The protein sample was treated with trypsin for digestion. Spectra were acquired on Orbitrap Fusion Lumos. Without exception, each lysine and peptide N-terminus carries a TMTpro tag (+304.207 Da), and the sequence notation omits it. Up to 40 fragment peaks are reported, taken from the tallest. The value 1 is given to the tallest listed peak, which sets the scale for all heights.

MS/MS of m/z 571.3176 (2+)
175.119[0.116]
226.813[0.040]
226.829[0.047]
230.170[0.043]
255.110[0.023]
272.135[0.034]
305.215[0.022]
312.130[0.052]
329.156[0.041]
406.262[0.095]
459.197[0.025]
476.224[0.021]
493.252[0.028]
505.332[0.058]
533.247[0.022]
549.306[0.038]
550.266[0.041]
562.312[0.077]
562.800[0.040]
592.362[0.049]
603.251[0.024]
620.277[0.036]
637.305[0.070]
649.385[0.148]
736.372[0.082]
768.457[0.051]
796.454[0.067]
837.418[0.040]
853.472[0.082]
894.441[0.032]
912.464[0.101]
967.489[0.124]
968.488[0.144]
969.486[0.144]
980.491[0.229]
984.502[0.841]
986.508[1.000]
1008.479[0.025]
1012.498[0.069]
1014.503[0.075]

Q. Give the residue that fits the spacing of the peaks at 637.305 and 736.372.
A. The peaks are 99.067 apart, matching valine (V) with residue mass 99.068.

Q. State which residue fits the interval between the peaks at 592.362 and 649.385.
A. The residue matching the gap of 57.023 is glycine (G), residue mass 57.021.

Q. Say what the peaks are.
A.
175.119 y(1) +R
493.252 y(4) +FGN
637.305 y(6) +SG
736.372 y(7) +V
406.262 b(1) +T
505.332 b(2) +V
592.362 b(3) +S
649.385 b(4) +G
796.454 b(5) +F
853.472 b(6) +G
272.135 y(2)-NH3
329.156 y(3)-NH3
476.224 y(4)-NH3
533.247 y(5)-NH3
620.277 y(6)-NH3
768.457 a(5)
562.312 precursor-H2O++
562.800 precursor-NH3++
305.215 intact tag

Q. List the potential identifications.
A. {"TVSGFGNR": 0.99}